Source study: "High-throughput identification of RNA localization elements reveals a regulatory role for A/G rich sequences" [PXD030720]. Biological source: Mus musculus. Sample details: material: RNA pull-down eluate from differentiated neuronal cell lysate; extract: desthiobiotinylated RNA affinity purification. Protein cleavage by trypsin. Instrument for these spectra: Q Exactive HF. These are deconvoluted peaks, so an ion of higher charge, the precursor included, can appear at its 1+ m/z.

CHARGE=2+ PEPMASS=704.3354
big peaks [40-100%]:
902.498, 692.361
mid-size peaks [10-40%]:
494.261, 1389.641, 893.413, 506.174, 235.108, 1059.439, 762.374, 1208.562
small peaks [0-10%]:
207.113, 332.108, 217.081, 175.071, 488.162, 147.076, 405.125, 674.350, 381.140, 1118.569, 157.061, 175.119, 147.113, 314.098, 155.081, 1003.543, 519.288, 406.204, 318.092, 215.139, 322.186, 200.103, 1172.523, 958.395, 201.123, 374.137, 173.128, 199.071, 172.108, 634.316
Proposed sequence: SSDDTPLPTPSYK
Estimated confidence: near certain, 99%
Molecular formula: C61H94N14O24; Error: -0.2 ppm; Backbone bonds with an ion: 7 of 12; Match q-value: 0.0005; Neutral mass: 1406.656 Da
Interpreted peaks: 902.498 y8 | 692.361 y6 | 494.261 y4 | 506.174 b5 | 332.108 internal DDT | 217.081 internal DT | 175.071 b2 | 488.162 b5-H2O | 147.076 a2 | 405.125 b4 | 674.350 y6-H2O | 1118.569 y10 | 157.061 b2-H2O | 147.113 y1 | 314.098 internal DDT-H2O | 1003.543 y9 | 318.092 internal SDD | 199.071 internal DT-H2O